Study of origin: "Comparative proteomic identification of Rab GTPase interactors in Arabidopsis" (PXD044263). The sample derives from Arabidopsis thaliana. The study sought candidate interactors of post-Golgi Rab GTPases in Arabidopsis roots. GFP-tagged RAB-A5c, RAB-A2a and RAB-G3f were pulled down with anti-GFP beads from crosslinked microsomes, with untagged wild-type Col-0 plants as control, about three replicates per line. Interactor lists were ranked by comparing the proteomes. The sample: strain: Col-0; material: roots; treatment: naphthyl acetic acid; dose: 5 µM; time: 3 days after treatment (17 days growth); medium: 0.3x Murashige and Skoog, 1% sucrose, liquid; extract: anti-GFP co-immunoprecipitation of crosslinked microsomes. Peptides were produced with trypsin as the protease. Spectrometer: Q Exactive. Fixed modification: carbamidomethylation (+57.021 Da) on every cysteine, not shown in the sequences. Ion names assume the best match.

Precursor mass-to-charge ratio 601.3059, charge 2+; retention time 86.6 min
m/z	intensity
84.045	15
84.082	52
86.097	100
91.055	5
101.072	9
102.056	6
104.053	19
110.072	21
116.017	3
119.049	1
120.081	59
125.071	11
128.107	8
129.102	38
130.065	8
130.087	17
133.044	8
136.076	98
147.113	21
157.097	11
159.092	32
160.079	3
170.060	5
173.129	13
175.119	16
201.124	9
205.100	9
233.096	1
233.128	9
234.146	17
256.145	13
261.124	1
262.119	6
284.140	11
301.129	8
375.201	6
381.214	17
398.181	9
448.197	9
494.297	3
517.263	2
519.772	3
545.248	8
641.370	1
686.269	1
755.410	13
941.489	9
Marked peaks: immonium L/I at 86.097; immonium Y at 136.076; immonium F at 120.081; immonium K-NH3 at 84.082; y1-H2O at 129.102; immonium W at 159.092; y1 at 147.113; y1-NH3 at 130.087; y3 at 381.214; y2 at 234.146; internal PW-CO at 256.145; y6 at 755.410; internal PW at 284.140; internal WNF at 448.197; y7 at 941.489; a2 at 233.128; internal PWN at 398.181; internal WN at 301.129; internal PWNF at 545.248; internal NF at 262.119; internal NFI at 375.201; y8 2+ at 519.772; y4 at 494.297; b2 at 261.124; y5 at 641.370
Matches:
#1 YPWNFIFSK - 0.99
Modifications: none; Elemental formula: C62H80N12O13; Matched intensity: 75%; Backbone bonds with an ion: 8 of 8; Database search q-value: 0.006; Residues whose order the peaks leave open: none